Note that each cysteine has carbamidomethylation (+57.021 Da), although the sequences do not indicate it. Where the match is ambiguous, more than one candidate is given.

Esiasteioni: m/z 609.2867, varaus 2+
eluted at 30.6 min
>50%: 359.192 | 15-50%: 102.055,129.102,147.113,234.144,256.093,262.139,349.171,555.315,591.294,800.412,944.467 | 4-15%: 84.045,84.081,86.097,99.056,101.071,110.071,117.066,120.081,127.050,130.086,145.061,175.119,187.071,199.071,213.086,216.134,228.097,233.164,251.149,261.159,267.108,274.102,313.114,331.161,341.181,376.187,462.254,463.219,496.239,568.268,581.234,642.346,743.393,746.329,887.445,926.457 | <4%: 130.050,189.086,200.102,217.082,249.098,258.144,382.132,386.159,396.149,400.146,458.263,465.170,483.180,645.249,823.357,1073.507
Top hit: GSEGSGTSPVPDK
Confidence: 0.99
Modified residues: none
Elemental formula: C49H80N14O22
Calculated monoisotopic mass: 1216.5572 Da
Precursor mass error: +1.4 ppm
Explained intensity: 63%
Neutral mass: 1216.559 Da
Ion assignments:
- 359.192: y3
- 147.113: y1
- 102.055: imm E
- 944.467: y10
- 129.102: y1-H2O
- 262.139: y2
- 800.412: y8
- 555.315: y5
- 256.093: b3-H2O
- 145.061: b2
- 127.050: b2-H2O
- 84.081: imm K-NH3
- 887.445: y9
- 642.346: y6
- 130.086: y1-NH3
- 84.045: imm E-H2O
- 117.066: a2
- 187.071: EG internal
- 341.181: y3-H2O
- 213.086: PD internal
- 743.393: y7
- 274.102: b3
- 313.114: b4-H2O
- 199.071: SE-H2O internal
- 926.457: y10-H2O
- 217.082: SE internal
- 400.146: b5-H2O
- 645.249: b8-H2O
- 458.263: y4
- 1073.507: y11
- 189.086: TS internal

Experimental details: The sample comes from Mus musculus. The sample: genotype: wild type. Proteolytic enzyme: trypsin. Fragment spectra were generated by HCD and measured on Q Exactive Plus.